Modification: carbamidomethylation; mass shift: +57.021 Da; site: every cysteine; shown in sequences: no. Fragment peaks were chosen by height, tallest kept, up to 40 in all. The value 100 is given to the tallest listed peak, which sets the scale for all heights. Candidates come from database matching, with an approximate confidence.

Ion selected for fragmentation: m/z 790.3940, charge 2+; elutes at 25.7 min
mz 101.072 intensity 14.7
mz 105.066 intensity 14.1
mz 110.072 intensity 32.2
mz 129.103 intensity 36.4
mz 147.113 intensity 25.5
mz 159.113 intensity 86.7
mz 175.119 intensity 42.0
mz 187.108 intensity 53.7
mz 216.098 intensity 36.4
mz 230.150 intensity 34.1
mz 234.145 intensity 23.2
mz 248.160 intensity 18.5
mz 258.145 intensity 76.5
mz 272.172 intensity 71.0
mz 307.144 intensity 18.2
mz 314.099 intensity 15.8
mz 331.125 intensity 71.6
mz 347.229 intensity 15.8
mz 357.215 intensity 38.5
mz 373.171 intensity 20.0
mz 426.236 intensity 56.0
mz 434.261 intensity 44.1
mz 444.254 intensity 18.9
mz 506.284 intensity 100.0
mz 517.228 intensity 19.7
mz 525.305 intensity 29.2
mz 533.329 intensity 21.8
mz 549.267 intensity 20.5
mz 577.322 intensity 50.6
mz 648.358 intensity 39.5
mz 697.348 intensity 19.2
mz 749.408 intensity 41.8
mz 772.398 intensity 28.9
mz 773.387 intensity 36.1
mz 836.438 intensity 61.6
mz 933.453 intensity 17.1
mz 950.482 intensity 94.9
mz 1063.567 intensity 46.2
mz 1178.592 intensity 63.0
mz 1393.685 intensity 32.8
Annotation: 101.07 = Q immonium | 110.07 = H immonium | 159.11 = a2 | 175.12 = y1 | 187.11 = b2 | 216.10 = internal SQ | 272.17 = y2 | 331.13 = internal SQD | 506.28 = y4 | 517.23 = b5 | 577.32 = y5 | 648.36 = y6 | 697.35 = y13 2+ | 749.41 = y7 | 836.44 = y8 | 933.45 = y9-NH3 | 950.48 = y9 | 1063.57 = y10 | 1178.59 = y11 | 1393.69 = y13
Suggested sequence: SVSQDLNSTAAPHPR, 0.99
Explained intensity: 63% | Protein's organism: Homo sapiens | Precursor neutral mass: 1578.773 Da | Order taken from the database: S1-V2, S3-Q4, P12-H13

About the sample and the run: In terms of species, the sample is from Homo sapiens. Experimental condition: material: liver tissue; method: LC-MS/MS, Q Exactive HF. Fragmented using HCD.